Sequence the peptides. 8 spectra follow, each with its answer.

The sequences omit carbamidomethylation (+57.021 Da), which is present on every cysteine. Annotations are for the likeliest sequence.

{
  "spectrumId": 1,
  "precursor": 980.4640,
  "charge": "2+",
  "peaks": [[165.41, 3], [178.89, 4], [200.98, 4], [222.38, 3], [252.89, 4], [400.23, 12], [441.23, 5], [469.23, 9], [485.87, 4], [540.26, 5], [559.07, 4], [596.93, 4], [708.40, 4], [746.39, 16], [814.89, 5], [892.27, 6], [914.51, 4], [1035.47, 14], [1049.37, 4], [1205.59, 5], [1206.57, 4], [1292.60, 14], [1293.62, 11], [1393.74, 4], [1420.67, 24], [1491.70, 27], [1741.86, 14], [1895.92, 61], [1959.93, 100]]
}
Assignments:
mz,ion
400.23,y4
746.39,y8
1035.47,y11 +SSD
1205.59,y13 +GI
1292.60,y14 +S
1420.67,y15 +Q
1491.70,y16 +A
814.89,y17^2 +H
1741.86,y18 +L
469.23,b4
540.26,b5 +A
441.23,a4
1959.93,prec
Proposed peptide: AM[Oxidation]LHAQSGISSDSGTTPGAR
Est. probability: 90%
Other candidates: n/a
Modifications: oxidation on M2; Monoisotopic mass: 1958.9116 Da; Error: +0.9 ppm; Observed mass: 1958.913 Da

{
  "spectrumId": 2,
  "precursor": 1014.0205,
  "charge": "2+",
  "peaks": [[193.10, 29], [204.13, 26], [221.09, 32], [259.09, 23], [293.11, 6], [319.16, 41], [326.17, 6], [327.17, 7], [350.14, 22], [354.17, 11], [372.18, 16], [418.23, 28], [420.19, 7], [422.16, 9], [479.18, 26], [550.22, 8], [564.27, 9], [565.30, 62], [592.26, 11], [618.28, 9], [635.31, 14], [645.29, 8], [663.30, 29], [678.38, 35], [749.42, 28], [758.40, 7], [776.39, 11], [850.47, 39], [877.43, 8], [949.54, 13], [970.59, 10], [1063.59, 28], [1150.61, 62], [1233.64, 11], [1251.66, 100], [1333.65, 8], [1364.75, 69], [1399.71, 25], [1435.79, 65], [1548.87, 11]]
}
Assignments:
mz,ion
204.13,y2 +GK
319.16,y3 +D
418.23,y4 +V
565.30,y5 +F
678.38,y6 +L
749.42,y7 +A
850.47,y8 +T
949.54,y9 +V
1063.59,y10 +N
1150.61,y11 +S
1251.66,y12 +T
1364.75,y13 +L
1435.79,y14 +A
1548.87,y15 +L
221.09,b2 +GY
350.14,b3 +E
479.18,b4 +E
592.26,b5 +L
663.30,b6 +A
776.39,b7 +L
877.43,b8 +T
645.29,b6-H2O
193.10,a2
564.27,a5
635.31,a6
259.09,int. EE
293.11,int. YE
354.17,int. EEL-H2O
372.18,int. EEL
422.16,int. YEE
Proposed peptide: GYEELALTSNVTALFVDGK
Est. probability: 99%
Other candidates: n/a
Modifications: none; Monoisotopic mass: 2026.0259 Da; Error: +0.3 ppm; Observed mass: 2026.026 Da

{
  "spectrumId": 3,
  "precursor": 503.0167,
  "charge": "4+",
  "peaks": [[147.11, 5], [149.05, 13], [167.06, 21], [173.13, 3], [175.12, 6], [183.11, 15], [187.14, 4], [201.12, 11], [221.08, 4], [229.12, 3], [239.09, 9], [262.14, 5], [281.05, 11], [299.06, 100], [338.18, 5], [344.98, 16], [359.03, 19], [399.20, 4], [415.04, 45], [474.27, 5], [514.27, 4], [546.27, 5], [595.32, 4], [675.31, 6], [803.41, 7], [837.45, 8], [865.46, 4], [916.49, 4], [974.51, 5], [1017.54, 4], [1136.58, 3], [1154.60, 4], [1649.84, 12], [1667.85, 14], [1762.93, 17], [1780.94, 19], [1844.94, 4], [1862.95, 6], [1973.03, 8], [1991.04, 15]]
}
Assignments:
mz,ion
147.11,y1 +K
262.14,y2 +D
399.20,y3 +H
546.27,y4 +F
675.31,y5 +E
803.41,y6 +K
916.49,y7 +L
1017.54,y8 +T
1154.60,y9 +H
1667.85,y13
1780.94,y14 +I
229.12,b2 +EV
1862.95,b15
1136.58,y9-H2O
1649.84,y13-H2O
1762.93,y14-H2O
595.32,b5-H2O
837.45,b7-H2O
974.51,b8-H2O
865.46,b14-H2O^2
1844.94,b15-H2O
201.12,a2
514.27,int. DRLE
Proposed peptide: EVIDRLEHTLKEFHDK
Est. probability: 99%
Other candidates: n/a
Modifications: none; Monoisotopic mass: 2008.0378 Da; Error: -0.0 ppm; Observed mass: 2008.038 Da

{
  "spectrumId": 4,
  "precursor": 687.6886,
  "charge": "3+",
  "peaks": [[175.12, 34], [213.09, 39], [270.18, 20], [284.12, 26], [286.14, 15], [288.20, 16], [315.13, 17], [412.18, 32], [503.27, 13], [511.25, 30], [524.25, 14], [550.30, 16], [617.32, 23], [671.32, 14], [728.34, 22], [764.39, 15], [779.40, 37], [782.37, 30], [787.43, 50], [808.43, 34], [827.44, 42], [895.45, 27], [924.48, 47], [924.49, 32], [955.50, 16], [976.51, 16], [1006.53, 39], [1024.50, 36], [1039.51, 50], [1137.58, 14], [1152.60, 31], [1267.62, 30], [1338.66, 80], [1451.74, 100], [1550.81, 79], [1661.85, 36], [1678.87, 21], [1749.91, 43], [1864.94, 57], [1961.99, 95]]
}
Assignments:
mz,ion
175.12,y1 +R
503.27,y4 +WAA
617.32,y5 +N
787.43,y7 +VA
924.48,y8 +H
1039.51,y9 +D
1152.60,y10 +L
1267.62,y11 +D
1338.66,y12 +A
1451.74,y13 +L
1550.81,y14 +V
1678.87,y15 +Q
1749.91,y16 +A
1864.94,y17 +D
1961.99,y18 +P
511.25,b5
1137.58,b11
1661.85,y15-NH3
213.09,int. PD
284.12,int. PDA
315.13,int. DAQ
412.18,int. PDAQ
Proposed peptide: VPDAQVLADLDHVANWAAR
Est. probability: 99%
Other candidates: n/a
Modifications: none; Monoisotopic mass: 2060.0439 Da; Error: +0.0 ppm; Observed mass: 2060.044 Da

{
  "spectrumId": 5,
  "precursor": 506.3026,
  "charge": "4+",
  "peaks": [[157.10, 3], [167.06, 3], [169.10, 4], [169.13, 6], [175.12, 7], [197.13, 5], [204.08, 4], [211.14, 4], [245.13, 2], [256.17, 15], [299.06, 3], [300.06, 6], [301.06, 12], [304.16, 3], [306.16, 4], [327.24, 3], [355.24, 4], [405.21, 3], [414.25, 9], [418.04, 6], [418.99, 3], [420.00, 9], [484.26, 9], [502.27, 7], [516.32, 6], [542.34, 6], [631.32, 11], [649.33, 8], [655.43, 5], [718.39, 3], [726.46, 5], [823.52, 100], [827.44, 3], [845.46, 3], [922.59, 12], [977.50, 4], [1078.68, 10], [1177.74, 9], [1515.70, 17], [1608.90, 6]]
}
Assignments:
mz,ion
175.12,y1 +R
414.25,y4 +PAA
542.34,y5 +K
655.43,y6 +I
726.46,y7 +A
823.52,y8 +P
922.59,y9 +V
1078.68,y11 +GV
1177.74,y12 +V
405.21,b3 +EKF
502.27,b4 +P
649.33,b5 +F
845.46,b7 +PV
484.26,b4-H2O
631.32,b5-H2O
157.10,int. VG
169.10,int. PA
169.13,int. PV-CO
197.13,int. PV
245.13,int. FP
256.17,int. VVG
355.24,int. VVGV
Proposed peptide: EKFPFPVVGVVPAIKPAAR
Est. probability: 99%
Other candidates: n/a
Modifications: none; Monoisotopic mass: 2021.1826 Da; Error: -0.6 ppm; Observed mass: 2021.181 Da

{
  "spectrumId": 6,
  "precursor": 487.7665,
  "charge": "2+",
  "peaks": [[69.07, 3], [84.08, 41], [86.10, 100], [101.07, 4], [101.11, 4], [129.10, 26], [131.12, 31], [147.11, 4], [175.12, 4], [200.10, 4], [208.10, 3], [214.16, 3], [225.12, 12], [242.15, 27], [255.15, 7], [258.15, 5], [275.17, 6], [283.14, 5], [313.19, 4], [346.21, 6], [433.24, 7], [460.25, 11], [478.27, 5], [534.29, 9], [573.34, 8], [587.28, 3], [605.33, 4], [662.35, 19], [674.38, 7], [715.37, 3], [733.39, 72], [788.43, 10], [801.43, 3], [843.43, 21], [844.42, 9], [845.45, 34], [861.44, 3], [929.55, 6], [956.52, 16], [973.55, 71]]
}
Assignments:
mz,ion
147.11,y1 +K
275.17,y2 +Q
346.21,y3 +A
433.24,y4 +S
534.29,y5 +T
605.33,y6 +A
662.35,y7 +G
733.39,y8 +A
861.44,y9 +Q
242.15,b2 +IQ
313.19,b3 +A
129.10,y1-H2O
258.15,y2-NH3
843.43,y9-H2O
844.42,y9-NH3
225.12,b2-NH3
214.16,a2
200.10,int. QA
84.08,imm. K-NH3
86.10,imm. L/I
101.07,imm. Q
101.11,imm. K
Proposed peptide: IQAGATSAQK
Est. probability: 99%
Other candidates: n/a
Modifications: none; Monoisotopic mass: 973.5193 Da; Error: -0.8 ppm; Observed mass: 973.518 Da

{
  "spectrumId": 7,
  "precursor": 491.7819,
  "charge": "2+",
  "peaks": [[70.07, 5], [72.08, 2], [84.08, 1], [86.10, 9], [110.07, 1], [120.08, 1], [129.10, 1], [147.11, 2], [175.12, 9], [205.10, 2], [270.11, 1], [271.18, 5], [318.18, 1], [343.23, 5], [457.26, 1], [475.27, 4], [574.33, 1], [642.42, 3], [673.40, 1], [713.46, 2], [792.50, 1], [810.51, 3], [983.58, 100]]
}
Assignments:
mz,ion
147.11,y1 +K
343.23,y3 +PV
642.42,y6 +TVV
713.46,y7 +A
810.51,y8 +P
270.11,b3 +DGP
129.10,y1-H2O
792.50,y8-H2O
70.07,imm. P
72.08,imm. V
84.08,imm. K-NH3
Proposed peptide: DGPATVVPVK
Est. probability: 90%
Other candidates: n/a
Modifications: none; Monoisotopic mass: 981.5495 Da; Error: -0.3 ppm; Observed mass: 981.549 Da

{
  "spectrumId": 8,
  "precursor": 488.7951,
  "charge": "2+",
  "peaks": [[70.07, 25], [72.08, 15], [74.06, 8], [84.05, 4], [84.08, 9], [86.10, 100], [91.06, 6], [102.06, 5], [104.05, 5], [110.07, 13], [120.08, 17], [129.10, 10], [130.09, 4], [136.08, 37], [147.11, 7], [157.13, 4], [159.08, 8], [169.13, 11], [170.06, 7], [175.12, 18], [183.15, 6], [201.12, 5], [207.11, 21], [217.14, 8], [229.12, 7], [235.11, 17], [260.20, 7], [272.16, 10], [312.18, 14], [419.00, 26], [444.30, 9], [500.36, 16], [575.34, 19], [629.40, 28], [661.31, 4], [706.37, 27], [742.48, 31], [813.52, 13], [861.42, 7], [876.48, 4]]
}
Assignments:
mz,ion
175.12,y1 +R
500.36,y4 +VLI
629.40,y5 +E
742.48,y6 +I
813.52,y7 +A
235.11,b2 +YA
207.11,a2
201.12,int. EV-CO
229.12,int. EV
72.08,imm. V
84.05,imm. E-H2O
86.10,imm. L/I
102.06,imm. E
136.08,imm. Y
Proposed peptide: YAIEVLIR
Est. probability: 99%
Other candidates: n/a
Modifications: none; Monoisotopic mass: 975.5753 Da; Error: +0.3 ppm; Observed mass: 975.576 Da

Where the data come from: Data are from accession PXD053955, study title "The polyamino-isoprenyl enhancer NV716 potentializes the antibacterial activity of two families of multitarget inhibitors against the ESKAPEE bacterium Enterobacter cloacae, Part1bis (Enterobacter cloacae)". Source species: Enterobacter cloacae. The protease used was trypsin. Instrument used: Q Exactive Plus. The peak lists were processed by MaxQuant, which moves fragments of known charge to their 1+ m/z.